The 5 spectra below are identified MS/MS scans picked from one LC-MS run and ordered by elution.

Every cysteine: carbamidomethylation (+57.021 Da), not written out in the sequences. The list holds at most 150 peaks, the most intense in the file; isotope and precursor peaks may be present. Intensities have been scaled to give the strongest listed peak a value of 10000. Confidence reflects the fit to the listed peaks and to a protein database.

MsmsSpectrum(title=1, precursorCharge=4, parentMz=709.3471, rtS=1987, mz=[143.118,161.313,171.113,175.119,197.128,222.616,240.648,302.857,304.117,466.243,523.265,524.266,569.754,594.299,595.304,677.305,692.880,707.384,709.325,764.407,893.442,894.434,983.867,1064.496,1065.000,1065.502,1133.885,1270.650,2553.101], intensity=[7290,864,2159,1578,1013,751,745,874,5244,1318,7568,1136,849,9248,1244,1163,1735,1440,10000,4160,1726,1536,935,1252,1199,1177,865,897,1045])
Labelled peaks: 175.119: y1 | 466.243: y3 | 523.265: y4 | 594.299: y5 | 707.384: y6 | 764.407: y7 | 893.442: y8 | 171.113: b2 | 894.434: b10 | 1064.496: b21²⁺ | 143.118: a2 | 524.266: y4 iso1 | 595.304: y5 iso1 | 1065.000: b21²⁺ iso1 | 1065.502: b21²⁺ iso2
Peptide matches:
1) AVSAQAGHTAPMRPSYSTQEGLAGYQR	fairly confident, 90%

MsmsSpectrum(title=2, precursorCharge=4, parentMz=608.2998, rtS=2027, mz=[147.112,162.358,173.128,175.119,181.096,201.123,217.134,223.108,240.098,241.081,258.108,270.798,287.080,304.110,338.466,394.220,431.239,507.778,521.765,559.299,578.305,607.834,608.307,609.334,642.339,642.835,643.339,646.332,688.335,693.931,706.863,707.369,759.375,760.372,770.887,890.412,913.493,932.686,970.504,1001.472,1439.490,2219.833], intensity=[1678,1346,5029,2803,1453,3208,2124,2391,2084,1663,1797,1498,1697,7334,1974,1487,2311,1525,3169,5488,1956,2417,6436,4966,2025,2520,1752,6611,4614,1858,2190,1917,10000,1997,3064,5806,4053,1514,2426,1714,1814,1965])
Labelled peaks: 175.119: y1 | 431.239: y3 | 559.299: y4 | 688.335: y5 | 759.375: y6 | 890.412: y7 | 913.493: b8 | 521.765: b9²⁺ | 578.305: b10²⁺ | 642.339: b11²⁺ | 706.863: b12²⁺ | 770.887: b13²⁺ | 240.098: internal QE-H2O | 258.108: internal QE | 642.835: b11²⁺ iso1 | 643.339: b11²⁺ iso2 | 707.369: b12²⁺ iso1 | 760.372: y6 iso1
Peptide matches:
1) RRLDVEGSELQEQMAEQQQR	confident, 99%

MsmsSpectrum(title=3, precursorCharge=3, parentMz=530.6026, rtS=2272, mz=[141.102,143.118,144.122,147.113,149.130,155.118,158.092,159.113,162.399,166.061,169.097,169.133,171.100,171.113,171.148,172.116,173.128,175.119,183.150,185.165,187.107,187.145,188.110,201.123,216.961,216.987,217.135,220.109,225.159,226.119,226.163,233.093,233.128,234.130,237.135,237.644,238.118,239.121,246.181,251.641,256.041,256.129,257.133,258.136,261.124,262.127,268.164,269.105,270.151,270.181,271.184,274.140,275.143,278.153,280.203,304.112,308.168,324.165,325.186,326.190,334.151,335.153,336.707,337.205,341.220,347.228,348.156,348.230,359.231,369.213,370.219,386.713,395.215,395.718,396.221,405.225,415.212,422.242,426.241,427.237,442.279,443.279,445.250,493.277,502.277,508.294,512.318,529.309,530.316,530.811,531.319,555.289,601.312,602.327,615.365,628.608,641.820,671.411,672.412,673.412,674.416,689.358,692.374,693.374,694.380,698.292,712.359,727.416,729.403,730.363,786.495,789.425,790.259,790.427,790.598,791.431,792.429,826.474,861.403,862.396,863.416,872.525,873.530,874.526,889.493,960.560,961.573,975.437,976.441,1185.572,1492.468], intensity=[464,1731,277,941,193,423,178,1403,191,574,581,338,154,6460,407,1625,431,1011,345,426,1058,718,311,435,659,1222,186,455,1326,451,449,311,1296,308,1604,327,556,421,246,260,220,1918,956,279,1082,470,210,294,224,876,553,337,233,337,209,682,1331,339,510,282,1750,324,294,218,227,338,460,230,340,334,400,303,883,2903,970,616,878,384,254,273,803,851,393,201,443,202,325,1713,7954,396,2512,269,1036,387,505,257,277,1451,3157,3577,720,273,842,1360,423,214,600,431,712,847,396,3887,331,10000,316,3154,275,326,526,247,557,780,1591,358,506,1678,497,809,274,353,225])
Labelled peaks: 147.113: y1 | 278.153: y2 | 415.212: y3 | 601.312: y5 | 730.363: y6 | 861.403: y7 | 975.437: y8 | 1185.572: y10 | 641.820: y11²⁺ | 237.135: b2 | 308.168: b3 | 405.225: b4 | 502.277: b5 | 251.641: b5²⁺ | 615.365: b6 | 729.403: b7 | 261.124: y2-NH3 | 262.127: y2-NH3 iso1 | 976.441: y8 iso1
Peptide matches:
1) VHAPPINMESVHMK	confident, 99%
Looks chimeric with: VAVPYSPAVR [z=2] - 171.113: b2 | 175.119: y1 | 270.181: b3 | 442.279: y4 | 529.309: y5 | 692.374: y6 | 789.425: y7

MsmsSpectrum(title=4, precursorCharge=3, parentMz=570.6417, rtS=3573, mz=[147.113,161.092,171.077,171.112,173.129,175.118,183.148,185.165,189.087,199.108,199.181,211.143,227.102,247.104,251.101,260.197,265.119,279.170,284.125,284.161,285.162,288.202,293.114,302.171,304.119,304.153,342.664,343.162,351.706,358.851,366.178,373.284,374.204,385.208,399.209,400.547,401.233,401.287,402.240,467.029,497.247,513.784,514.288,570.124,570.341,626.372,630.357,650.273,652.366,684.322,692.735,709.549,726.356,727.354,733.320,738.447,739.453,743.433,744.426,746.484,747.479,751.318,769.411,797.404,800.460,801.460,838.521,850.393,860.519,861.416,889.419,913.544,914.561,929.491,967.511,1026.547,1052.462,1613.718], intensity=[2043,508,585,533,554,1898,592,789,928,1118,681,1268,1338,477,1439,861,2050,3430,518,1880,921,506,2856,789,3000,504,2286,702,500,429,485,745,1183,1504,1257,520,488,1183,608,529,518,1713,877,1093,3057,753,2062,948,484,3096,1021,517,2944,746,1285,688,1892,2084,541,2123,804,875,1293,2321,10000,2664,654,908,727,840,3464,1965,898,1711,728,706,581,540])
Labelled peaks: 147.113: y1 | 260.197: y2 | 373.284: y3 | 746.484: y6 | 860.519: y7 | 652.366: y11²⁺ | 650.273: b5 | 751.318: b6 | 850.393: b7 | 733.320: b6-H2O
Peptide matches:
1) KYDNETVNPYLIIK	fairly confident, 90%
Looks chimeric with: FRHENIIGINDIIR [z=3] - 175.118: y1 | 288.202: y2 | 401.287: y3 | 630.357: y5 | 684.322: b5 | 797.404: b6 | 800.460: y7 | 913.544: y8 | 967.511: b8

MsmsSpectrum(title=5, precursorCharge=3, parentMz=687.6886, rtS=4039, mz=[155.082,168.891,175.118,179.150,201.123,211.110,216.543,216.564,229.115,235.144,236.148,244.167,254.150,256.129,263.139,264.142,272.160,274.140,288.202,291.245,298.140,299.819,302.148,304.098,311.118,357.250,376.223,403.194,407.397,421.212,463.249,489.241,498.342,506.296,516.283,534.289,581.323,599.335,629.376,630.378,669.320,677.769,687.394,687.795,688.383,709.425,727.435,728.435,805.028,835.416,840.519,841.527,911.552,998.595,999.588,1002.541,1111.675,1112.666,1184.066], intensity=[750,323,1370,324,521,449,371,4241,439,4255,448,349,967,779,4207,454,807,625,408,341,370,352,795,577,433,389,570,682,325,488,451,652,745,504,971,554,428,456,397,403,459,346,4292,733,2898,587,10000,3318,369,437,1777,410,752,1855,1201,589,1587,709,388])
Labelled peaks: 175.118: y1 | 288.202: y2 | 498.342: y4 | 1002.541: y8 | 311.118: b2 | 835.416: b7
Peptide matches:
1) (+42.01)-MHPQSVLHSGYFHPLLR	fairly confident, 90%
Looks chimeric with: YVISAIPPTLTAK [z=2] - 263.139: b2 | 376.223: b3 | 534.289: b5 | 630.378: y6 | 727.435: y7 | 840.519: y8 | 911.552: y9 | 1111.675: y11

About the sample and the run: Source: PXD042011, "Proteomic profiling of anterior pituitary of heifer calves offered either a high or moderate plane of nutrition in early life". The sample originates from Bos taurus. Recorded for this sample: material: anterior pituitary; time: 21 weeks of age. Enzyme: trypsin. Tandem mass spectra were obtained on Q Exactive HF by means of HCD fragmentation.